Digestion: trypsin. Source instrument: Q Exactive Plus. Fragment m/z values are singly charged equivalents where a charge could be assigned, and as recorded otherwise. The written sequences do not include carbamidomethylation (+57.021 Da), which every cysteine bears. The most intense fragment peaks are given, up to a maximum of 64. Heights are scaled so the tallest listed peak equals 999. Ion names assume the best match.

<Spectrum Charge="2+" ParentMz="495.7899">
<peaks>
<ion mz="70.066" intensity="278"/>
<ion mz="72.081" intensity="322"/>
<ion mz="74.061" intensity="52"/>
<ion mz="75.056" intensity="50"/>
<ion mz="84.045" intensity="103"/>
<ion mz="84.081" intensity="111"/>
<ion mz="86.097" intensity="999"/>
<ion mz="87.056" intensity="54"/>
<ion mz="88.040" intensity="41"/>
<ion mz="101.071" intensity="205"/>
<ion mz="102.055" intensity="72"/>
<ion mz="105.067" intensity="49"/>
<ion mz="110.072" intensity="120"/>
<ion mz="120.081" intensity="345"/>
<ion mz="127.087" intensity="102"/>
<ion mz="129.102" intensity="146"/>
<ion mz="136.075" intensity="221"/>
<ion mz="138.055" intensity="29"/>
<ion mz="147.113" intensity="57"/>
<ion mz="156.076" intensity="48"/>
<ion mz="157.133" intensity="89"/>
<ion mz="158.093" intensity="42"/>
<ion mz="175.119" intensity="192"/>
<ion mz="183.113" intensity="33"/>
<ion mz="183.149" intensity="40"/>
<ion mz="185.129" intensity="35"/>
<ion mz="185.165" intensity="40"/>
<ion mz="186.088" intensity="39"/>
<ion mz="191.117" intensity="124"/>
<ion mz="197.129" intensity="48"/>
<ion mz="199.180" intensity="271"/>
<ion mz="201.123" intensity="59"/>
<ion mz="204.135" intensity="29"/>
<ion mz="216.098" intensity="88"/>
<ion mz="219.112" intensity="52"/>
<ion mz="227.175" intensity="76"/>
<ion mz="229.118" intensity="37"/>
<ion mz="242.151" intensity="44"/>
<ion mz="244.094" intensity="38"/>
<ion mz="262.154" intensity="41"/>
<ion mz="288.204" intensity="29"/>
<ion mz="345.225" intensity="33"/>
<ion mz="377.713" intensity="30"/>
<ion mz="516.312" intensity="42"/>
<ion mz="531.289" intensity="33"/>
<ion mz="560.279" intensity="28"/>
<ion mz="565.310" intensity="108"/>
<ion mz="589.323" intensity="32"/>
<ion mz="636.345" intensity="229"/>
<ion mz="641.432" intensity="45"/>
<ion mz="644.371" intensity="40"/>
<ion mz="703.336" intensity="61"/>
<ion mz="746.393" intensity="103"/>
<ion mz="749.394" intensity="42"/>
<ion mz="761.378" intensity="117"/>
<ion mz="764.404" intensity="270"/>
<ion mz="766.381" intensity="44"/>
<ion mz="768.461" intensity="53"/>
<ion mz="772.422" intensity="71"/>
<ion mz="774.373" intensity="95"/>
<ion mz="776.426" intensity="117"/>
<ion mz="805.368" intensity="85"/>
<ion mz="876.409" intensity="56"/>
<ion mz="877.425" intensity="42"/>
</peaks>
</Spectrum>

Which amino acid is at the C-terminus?
The residue is arginine (R).

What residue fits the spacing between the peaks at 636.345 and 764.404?
The spacing of 128.059 matches glutamine (Q), whose residue mass is 128.059.

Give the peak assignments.
175.119 -> y1 | 345.225 -> y3 | 565.310 -> y5 | 636.345 -> y6 | 764.404 -> y7 | 227.175 -> b2 | 158.093 -> y1-NH3 | 199.180 -> a2 | 242.151 -> internal-LQ | 72.081 -> V immonium | 84.045 -> Q-NH3 immonium | 86.097 -> L/I immonium | 101.071 -> Q immonium | 136.075 -> Y immonium

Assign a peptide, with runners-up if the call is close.
1. LLQAGYAVR (confidence 0.98)